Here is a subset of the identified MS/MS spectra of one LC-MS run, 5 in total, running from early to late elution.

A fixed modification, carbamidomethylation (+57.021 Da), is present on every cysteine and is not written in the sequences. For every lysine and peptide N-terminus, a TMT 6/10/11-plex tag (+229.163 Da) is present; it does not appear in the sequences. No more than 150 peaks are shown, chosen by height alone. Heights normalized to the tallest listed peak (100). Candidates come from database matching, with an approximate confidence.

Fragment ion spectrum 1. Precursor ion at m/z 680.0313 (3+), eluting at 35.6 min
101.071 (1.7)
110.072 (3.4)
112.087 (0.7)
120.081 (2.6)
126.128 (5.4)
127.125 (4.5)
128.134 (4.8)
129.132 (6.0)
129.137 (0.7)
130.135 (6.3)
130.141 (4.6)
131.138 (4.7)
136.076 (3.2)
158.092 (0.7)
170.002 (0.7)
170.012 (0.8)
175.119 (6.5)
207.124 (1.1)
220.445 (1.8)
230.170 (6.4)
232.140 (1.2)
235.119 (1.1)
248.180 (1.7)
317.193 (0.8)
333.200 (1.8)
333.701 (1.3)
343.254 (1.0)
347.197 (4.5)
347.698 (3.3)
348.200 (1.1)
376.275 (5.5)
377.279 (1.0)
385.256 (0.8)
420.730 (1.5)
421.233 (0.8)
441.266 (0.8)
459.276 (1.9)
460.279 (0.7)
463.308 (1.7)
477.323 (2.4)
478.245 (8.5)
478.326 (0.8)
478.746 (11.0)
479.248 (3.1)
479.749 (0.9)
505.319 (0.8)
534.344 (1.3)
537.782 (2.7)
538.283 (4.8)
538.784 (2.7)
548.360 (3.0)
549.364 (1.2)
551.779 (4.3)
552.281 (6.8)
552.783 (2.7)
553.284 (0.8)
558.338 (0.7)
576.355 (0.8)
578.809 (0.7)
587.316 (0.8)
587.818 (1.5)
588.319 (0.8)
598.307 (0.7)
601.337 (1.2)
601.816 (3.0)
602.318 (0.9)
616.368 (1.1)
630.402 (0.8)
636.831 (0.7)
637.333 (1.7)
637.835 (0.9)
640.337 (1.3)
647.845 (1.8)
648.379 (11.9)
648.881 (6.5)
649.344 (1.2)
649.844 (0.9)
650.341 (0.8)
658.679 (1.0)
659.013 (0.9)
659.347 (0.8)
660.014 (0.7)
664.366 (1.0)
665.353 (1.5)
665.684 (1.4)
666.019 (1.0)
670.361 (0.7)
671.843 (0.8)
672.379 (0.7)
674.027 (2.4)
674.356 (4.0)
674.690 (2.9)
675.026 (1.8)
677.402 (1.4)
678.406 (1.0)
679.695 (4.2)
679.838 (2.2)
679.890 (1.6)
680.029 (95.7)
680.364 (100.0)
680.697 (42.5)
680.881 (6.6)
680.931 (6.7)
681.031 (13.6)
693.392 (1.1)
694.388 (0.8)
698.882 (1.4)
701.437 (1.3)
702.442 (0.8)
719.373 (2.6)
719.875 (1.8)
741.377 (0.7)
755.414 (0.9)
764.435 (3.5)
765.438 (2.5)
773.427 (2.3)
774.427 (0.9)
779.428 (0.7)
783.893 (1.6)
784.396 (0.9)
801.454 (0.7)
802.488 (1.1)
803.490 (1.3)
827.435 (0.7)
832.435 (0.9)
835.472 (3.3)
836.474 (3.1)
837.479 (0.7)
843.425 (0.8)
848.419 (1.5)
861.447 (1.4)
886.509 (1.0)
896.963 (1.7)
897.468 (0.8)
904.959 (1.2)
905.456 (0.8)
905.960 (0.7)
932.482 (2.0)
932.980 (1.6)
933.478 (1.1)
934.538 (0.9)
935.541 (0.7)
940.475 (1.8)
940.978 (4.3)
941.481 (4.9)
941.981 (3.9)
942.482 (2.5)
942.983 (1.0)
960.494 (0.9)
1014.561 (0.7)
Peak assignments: Imm-H at 110.072, Imm-F at 120.081, reporter ion at 126.128, reporter ion at 127.125, reporter ion at 128.134, reporter ion at 129.132, reporter ion at 129.137, reporter ion at 130.135, reporter ion at 130.141, reporter ion at 131.138, intact tag at 230.170, b5^2+ at 347.197, b5^2+ isotope at 347.698, b5^2+ 2nd isotope at 348.200, y1 at 376.275, y1 isotope at 377.279, b6^2+ at 420.730, b6^2+ isotope at 421.233, b3-H2O at 441.266, b3 at 459.276, b3 isotope at 460.279, y2 at 477.323, b7^2+ at 478.245, y2 isotope at 478.326, b7^2+ isotope at 478.746, b7^2+ 2nd isotope at 479.248, b7^2+ 3rd isotope at 479.749, y3 at 548.360, y3 isotope at 549.364, b8^2+ at 551.779, b8^2+ isotope at 552.281, b8^2+ 2nd isotope at 552.783, b8^2+ 3rd isotope at 553.284, b10^2+ at 636.831, b10^2+ isotope at 637.333, b10^2+ 2nd isotope at 637.835, y4 at 677.402, y4 isotope at 678.406, b5 at 693.392, y5 at 764.435, y5 isotope at 765.438, y6 at 835.472, y6 isotope at 836.474, y6 2nd isotope at 837.479, y7 at 934.538, y7 isotope at 935.541
Rank 1: GATPHFDFVASEATK via the M+2 peak
P(correct): 0.90
Cleavages seen: 11 of 14
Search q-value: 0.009

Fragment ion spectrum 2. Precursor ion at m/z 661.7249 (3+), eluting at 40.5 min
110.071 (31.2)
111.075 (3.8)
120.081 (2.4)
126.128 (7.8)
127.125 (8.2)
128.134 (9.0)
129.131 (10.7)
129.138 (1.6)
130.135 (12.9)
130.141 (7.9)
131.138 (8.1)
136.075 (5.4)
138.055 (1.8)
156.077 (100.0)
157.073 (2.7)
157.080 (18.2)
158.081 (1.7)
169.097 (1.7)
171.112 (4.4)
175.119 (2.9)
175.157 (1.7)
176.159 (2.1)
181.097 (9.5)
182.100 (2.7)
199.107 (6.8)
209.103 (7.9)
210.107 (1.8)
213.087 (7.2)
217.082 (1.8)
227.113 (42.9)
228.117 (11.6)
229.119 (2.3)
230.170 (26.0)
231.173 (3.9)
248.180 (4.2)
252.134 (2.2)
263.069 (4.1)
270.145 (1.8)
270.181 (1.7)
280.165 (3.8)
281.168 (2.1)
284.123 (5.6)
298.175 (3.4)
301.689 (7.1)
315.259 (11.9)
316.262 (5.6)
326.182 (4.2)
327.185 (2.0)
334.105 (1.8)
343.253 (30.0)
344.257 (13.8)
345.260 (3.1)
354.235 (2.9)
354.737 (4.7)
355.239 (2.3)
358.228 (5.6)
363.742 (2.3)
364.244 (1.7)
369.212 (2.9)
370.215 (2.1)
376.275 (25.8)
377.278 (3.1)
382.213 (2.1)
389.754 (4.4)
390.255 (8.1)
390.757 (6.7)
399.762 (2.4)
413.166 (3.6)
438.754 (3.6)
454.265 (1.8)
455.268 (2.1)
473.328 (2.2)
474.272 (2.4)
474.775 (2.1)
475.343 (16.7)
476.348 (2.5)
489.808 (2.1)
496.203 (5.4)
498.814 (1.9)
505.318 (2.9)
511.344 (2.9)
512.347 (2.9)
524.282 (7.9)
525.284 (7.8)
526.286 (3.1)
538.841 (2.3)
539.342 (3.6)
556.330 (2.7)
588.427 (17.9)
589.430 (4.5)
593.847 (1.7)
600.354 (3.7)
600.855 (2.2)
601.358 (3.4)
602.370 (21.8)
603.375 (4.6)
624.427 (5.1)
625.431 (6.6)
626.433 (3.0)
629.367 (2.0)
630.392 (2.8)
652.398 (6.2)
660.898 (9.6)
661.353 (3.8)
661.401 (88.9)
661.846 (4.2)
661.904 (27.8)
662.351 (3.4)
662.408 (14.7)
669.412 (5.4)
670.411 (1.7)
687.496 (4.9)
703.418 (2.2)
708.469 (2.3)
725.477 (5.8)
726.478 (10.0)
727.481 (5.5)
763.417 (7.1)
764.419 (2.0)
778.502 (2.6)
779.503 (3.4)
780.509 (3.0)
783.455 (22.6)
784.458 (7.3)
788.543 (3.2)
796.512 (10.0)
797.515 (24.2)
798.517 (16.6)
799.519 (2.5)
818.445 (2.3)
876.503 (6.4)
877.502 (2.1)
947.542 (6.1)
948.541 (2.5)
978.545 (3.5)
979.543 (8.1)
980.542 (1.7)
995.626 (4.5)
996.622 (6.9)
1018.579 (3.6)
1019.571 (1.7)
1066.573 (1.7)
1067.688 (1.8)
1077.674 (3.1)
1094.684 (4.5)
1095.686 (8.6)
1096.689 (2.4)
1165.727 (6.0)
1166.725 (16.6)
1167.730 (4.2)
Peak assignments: reporter ion at 126.128, reporter ion at 127.125, reporter ion at 128.134, reporter ion at 129.131, reporter ion at 129.138, reporter ion at 130.135, reporter ion at 130.141, reporter ion at 131.138, intact tag at 230.170, intact tag isotope at 231.173, b1 at 358.228, y1 at 376.275, y1 isotope at 377.278, y2 at 475.343, y2 isotope at 476.348, b3 at 556.330, y3 at 588.427, y3 isotope at 589.430, b4 at 669.412, b4 isotope at 670.411, y4 at 687.496, b5 at 783.455, b5 isotope at 784.458, y5 at 788.543, b8 at 1066.573
Rank 1: QPTLNPN[Deamidated]AETVLVK
P(correct): 0.85
Cleavages seen: 10 of 13

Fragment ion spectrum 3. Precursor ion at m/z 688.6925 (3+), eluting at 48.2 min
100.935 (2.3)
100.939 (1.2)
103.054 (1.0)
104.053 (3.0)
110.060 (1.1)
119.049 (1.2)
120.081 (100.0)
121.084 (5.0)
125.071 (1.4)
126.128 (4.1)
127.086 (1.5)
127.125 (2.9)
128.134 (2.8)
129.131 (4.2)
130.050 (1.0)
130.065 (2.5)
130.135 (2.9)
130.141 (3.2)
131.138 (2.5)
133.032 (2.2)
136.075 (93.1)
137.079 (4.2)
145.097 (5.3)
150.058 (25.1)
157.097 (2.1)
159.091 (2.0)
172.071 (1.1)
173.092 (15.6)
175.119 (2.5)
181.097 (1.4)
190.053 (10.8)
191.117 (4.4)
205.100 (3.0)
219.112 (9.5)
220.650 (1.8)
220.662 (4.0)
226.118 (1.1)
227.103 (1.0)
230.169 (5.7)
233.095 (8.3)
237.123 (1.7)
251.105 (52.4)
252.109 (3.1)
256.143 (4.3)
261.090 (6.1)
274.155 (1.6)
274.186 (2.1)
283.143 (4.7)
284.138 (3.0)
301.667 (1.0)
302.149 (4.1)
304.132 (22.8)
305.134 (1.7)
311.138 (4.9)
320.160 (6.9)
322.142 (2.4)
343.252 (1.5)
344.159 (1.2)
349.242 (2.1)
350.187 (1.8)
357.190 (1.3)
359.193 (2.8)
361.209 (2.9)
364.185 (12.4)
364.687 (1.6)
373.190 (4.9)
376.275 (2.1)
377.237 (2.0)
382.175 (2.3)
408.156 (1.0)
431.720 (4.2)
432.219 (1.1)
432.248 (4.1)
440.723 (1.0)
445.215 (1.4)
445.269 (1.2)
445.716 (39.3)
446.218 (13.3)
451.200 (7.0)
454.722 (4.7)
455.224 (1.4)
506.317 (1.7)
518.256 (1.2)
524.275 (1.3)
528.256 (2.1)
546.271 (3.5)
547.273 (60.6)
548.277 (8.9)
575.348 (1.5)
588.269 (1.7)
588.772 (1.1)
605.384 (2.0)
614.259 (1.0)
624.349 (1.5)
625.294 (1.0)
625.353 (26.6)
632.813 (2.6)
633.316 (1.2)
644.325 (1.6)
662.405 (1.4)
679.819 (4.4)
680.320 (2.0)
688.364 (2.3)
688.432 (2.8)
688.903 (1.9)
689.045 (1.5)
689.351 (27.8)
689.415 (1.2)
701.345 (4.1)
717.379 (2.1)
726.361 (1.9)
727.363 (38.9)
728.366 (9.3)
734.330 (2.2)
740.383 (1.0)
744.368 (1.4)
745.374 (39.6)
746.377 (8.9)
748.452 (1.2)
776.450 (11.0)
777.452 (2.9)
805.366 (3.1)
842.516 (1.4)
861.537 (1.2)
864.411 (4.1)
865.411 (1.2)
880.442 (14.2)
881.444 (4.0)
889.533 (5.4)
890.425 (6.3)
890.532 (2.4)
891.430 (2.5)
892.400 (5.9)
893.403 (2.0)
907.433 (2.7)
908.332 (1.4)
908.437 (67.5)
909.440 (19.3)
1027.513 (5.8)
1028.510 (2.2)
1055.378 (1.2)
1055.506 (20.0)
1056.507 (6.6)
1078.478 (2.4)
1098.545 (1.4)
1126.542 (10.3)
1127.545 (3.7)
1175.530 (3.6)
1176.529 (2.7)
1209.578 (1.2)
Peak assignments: reporter ion at 126.128, reporter ion at 127.125, reporter ion at 128.134, reporter ion at 129.131, reporter ion at 130.135, reporter ion at 130.141, reporter ion at 131.138, Imm-Y at 136.075, Imm-Y isotope at 137.079, Imm-W at 159.091, y1 at 175.119, intact tag at 230.169, y2 at 274.186, b1 at 343.252, b2 at 506.317, y4 at 518.256, y10^2+ at 588.269, y10^2+ isotope at 588.772, b3 at 605.384, b4 at 662.405, y6 at 734.330, a5 at 748.452, b5 at 776.450, b5 isotope at 777.452, y7 at 805.366, a6 at 861.537, b6 at 889.533, b6 isotope at 890.532, y8 at 892.400, y8 isotope at 893.403, y9 at 1078.478, y10 at 1175.530, y10 isotope at 1176.529
Rank 1: IYVGNLPWSASEDEVR
P(correct): 0.99
Cleavages seen: 13 of 15
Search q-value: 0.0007

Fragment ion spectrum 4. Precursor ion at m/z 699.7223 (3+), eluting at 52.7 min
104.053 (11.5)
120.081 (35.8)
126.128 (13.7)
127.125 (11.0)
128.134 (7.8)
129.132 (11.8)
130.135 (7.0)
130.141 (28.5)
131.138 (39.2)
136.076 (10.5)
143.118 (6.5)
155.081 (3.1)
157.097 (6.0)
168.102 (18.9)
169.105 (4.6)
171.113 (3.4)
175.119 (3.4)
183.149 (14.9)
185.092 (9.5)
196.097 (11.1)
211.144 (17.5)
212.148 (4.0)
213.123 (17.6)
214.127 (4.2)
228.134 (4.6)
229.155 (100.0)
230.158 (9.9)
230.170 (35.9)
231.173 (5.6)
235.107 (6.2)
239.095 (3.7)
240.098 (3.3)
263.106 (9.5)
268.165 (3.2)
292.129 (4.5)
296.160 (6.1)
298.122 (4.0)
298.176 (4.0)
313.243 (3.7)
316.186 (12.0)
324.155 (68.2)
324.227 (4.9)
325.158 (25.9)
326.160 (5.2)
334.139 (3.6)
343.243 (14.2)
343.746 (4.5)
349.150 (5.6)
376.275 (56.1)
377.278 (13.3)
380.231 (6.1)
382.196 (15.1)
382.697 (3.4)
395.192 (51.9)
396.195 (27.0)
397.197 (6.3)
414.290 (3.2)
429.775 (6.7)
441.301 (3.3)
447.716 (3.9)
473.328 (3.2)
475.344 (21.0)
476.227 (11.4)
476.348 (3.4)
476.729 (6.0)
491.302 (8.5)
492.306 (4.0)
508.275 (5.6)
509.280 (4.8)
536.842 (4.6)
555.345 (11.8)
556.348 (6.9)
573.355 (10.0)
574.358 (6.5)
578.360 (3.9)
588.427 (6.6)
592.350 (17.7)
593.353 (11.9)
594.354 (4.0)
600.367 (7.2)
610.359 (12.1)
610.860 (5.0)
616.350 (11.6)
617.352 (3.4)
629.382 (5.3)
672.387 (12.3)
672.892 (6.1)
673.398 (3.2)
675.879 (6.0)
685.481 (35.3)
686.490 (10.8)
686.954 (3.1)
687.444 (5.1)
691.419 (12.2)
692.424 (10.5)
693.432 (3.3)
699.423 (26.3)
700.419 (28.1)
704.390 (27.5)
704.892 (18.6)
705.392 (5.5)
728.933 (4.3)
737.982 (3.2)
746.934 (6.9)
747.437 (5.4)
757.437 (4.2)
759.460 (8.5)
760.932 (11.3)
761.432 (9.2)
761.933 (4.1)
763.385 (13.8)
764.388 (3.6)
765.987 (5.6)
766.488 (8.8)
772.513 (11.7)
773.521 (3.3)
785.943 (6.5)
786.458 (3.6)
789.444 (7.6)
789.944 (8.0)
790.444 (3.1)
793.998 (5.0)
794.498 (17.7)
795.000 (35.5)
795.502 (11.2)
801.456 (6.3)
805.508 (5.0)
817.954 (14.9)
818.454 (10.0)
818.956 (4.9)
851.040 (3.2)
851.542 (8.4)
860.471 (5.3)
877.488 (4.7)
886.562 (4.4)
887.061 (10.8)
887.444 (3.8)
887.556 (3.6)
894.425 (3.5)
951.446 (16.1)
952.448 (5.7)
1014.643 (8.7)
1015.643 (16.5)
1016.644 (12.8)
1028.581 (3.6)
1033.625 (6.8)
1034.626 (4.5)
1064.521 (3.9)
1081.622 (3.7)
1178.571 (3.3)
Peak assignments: Imm-M at 104.053, Imm-F at 120.081, reporter ion at 126.128, reporter ion at 127.125, reporter ion at 128.134, reporter ion at 129.132, reporter ion at 130.135, reporter ion at 130.141, reporter ion at 131.138, y2-H2O at 211.144, y2-H2O isotope at 212.148, int(GIG) at 228.134, y2 at 229.155, y2 isotope at 230.158, intact tag at 230.170, intact tag isotope at 231.173, int(GFS) at 292.129, y3-H2O at 298.176, y3 at 316.186, int(GGFS) at 349.150, b4^2+ at 429.775, b6^2+ at 536.842, b7^2+ at 610.359, b7^2+ isotope at 610.860, b8^2+ at 675.879, b9^2+ at 704.390, b9^2+ isotope at 704.892, b9^2+ 2nd isotope at 705.392, b10^2+ at 760.932, b10^2+ isotope at 761.432, b10^2+ 2nd isotope at 761.933, b11^2+ at 789.444, b11^2+ isotope at 789.944, b11^2+ 2nd isotope at 790.444, b12^2+ at 817.954, b12^2+ isotope at 818.454, b12^2+ 2nd isotope at 818.956
Rank 1: VKGDTIM[Oxidation]MGIGGFSPL
P(correct): 0.95
Cleavages seen: 10 of 15

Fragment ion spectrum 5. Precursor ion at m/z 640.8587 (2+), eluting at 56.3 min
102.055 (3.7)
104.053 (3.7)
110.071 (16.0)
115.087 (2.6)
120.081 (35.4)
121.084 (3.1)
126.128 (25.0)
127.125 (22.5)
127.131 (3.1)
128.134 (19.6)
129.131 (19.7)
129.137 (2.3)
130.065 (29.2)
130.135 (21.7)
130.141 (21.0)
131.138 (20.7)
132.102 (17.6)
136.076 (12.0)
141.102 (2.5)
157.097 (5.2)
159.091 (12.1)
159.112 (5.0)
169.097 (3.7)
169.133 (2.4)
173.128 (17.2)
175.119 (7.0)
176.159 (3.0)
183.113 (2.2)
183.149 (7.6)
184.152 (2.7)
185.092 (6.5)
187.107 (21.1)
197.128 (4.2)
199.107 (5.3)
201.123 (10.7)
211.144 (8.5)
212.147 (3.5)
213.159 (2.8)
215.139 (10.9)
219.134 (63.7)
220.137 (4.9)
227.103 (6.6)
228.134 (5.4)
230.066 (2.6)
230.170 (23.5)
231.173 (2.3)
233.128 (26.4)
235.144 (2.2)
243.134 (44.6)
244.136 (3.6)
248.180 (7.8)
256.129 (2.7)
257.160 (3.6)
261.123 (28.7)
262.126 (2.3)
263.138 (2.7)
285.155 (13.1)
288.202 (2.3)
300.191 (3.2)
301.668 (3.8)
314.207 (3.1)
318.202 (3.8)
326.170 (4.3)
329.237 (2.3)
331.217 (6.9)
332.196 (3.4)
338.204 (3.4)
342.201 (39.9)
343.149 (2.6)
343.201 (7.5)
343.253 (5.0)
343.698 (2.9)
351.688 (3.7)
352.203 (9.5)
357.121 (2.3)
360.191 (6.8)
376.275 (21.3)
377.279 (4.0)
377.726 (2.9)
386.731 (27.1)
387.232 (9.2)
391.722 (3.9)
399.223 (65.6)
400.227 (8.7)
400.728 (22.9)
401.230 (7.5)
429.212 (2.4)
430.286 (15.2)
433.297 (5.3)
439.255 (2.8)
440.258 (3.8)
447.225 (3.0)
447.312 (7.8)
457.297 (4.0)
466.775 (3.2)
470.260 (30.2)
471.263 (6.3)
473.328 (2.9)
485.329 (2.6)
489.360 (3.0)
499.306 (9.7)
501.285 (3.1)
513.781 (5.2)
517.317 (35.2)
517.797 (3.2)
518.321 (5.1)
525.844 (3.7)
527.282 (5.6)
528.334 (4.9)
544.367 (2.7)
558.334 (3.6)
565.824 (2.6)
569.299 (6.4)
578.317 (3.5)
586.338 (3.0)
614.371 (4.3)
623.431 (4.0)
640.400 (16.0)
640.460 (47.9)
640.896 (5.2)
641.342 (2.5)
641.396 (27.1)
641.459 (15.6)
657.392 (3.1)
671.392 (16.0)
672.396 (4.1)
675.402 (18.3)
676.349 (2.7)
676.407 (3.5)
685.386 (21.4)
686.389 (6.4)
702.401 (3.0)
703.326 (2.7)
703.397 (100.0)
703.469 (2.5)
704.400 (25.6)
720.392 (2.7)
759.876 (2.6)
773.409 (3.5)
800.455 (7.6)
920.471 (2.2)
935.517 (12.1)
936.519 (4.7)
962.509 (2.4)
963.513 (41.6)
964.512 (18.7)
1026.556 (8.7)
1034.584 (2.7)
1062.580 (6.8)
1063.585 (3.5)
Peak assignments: reporter ion at 126.128, reporter ion at 127.125, reporter ion at 127.131, reporter ion at 128.134, reporter ion at 129.131, reporter ion at 129.137, reporter ion at 130.135, reporter ion at 130.141, reporter ion at 131.138, y1 at 132.102, Imm-Y at 136.076, Imm-W at 159.091, y2-H2O at 201.123, y2 at 219.134, y2 isotope at 220.137, intact tag at 230.170, intact tag isotope at 231.173, y3-H2O at 300.191, y3 at 318.202, b1 at 331.217, int(PYV) at 360.191, b2 at 430.286, int(PYVS) at 447.225, b3-H2O at 499.306, b3 at 517.317, b3 isotope at 518.321, y5 at 578.317, a4 at 675.402, a4 isotope at 676.407, b4-H2O at 685.386, b4-H2O isotope at 686.389, b4 at 703.397, b4 isotope at 704.400, b5 at 800.455, a6 at 935.517, a6 isotope at 936.519, b6 at 963.513, b6 isotope at 964.512, a7 at 1034.584, b7 at 1062.580, b7 isotope at 1063.585
Rank 1: TVSWPYVSL
P(correct): 0.99
Cleavages seen: 8 of 8
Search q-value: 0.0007

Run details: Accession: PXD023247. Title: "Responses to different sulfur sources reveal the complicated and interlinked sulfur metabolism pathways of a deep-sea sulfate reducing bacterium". The sample is from Oceanidesulfovibrio marinus. The protease here was trypsin. Peptides were fragmented with HCD and the spectra were recorded on Q Exactive Plus.